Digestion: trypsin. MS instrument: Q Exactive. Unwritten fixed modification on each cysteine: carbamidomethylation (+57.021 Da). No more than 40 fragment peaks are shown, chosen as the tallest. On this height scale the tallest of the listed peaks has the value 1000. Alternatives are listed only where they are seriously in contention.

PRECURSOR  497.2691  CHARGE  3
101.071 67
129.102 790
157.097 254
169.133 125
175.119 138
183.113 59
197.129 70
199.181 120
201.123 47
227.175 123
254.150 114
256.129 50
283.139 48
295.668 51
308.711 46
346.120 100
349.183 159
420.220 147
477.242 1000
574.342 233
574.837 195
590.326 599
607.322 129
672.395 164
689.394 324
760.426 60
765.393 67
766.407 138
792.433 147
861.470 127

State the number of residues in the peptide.
It contains 16 residues.

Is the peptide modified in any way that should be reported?
Nope.

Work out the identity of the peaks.
175.119 = y1, 349.183 = y3, 420.220 = y4, 477.242 = y5, 590.326 = y6, 295.668 = y6²⁺, 689.394 = y7, 760.426 = y8, 861.470 = y9, 157.097 = b2, 129.102 = a2, 101.071 = immonium Q

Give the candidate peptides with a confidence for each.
{"GVSSVAQTAVLGASSR": 0.99}

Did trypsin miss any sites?
The peptide contains none.

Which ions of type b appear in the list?
b2.

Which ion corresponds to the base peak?
The peak at m/z 477.242 is assigned to y5, which represents the last 5 residues (GASSR), charge 1+.

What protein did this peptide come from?
NLI interacting factor family phosphatase (TGVEG_202550, V4YXZ7), residues 2068 to 2083; the same sequence is also encoded elsewhere (other genes: 1).